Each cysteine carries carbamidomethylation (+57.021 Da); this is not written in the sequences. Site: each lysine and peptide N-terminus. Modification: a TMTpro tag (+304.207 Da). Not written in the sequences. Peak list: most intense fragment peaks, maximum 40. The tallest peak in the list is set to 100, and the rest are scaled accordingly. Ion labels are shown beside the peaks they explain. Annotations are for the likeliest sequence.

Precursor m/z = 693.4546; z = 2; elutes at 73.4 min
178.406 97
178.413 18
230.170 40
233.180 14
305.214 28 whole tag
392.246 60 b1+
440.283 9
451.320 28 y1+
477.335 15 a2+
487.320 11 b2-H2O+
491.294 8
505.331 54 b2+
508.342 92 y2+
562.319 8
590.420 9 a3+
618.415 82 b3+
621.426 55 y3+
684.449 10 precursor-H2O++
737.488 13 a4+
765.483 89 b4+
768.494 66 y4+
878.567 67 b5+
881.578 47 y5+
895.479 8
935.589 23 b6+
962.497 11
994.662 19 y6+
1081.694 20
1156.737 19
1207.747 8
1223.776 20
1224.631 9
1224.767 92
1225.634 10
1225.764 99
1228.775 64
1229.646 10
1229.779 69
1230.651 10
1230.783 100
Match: SILFLGK - fair; else SLLFLGK - speculative
The I/L forms fit the peaks equally well.

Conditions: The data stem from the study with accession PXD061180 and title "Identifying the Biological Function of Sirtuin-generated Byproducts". Material from Homo sapiens was analysed. Conditions of this sample: strain: HCT116; material: cell lysate; extract: soluble fraction after 48-58 °C heat gradient; multiplexed treatments: water control, O-acetyl-ADP-ribose, ADP-ribose, nicotinamide, NAD, AMP (1 mM each). Digestion enzyme: trypsin. Setup: Orbitrap Fusion Lumos, HCD.